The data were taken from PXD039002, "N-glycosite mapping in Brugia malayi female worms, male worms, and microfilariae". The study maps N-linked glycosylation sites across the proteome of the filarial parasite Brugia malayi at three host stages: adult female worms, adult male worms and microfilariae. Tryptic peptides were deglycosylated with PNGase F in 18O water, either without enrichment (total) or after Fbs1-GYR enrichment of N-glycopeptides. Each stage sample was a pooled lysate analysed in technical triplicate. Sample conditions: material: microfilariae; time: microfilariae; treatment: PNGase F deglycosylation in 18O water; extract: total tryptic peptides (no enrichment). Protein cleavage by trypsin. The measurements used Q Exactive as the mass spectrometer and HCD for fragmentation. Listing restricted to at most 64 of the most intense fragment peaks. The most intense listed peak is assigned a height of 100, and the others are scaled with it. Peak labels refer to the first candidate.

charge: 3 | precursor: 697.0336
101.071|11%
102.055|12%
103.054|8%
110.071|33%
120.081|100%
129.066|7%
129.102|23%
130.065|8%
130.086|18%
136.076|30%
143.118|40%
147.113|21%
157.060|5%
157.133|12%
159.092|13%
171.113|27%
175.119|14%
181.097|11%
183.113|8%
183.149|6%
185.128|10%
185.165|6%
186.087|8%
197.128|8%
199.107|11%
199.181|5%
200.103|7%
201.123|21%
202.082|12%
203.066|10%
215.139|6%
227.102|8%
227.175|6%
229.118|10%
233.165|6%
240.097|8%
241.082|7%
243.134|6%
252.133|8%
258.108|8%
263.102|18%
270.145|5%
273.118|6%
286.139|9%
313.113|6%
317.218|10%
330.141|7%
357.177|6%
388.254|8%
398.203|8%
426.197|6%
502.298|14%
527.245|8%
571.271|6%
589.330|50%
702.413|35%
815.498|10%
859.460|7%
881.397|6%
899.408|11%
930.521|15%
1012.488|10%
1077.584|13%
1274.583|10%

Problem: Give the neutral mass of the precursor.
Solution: First m/z − 1.00728, then × 3: 2088.079 Da.

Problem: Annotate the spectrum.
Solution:
* 101.071 = imm(Q)
* 102.055 = imm(E)
* 120.081 = imm(F)
* 129.066 = int. AG
* 129.102 = y1-H2O
* 130.086 = y1-NH3
* 143.118 = a2
* 147.113 = y1
* 171.113 = b2
* 181.097 = int. PT-H2O
* 183.113 = int. LS-H2O
* 186.087 = int. NA
* 199.107 = int. PT
* 199.181 = int. IL-CO
* 200.103 = int. AQ
* 201.123 = int. LS
* 202.082 = int. SN
* 203.066 = int. DS
* 215.139 = int. EI-CO
* 227.175 = int. IL
* 229.118 = int. DI
* 240.097 = int. QE-H2O
* 243.134 = int. EI
* 252.133 = int. PTA-H2O
* 258.108 = int. QE
* 263.102 = int. FD
* 270.145 = int. PTA
* 273.118 = int. SNA
* 286.139 = b3
* 317.218 = y3
* 330.141 = int. SNAG
* 357.177 = int. SPTA
* 388.254 = y4
* 398.203 = int. PTAQ
* 502.298 = y5
* 527.245 = int. PTAQE
* 571.271 = b6
* 589.330 = y6
* 702.413 = y7
* 815.498 = y8
* 881.397 = b9-H2O
* 899.408 = b9
* 930.521 = y9
* 1012.488 = b10
* 1077.584 = y10
* 1274.583 = b12

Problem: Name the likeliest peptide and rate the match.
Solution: AVDSPTAQEIFDILSNAGLK, 0.99

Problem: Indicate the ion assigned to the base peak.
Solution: The signal at m/z 120.081 is annotated imm(F): the immonium ion of phenylalanine.

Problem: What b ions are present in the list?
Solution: b2, b3, b6, b9, b10 and b12.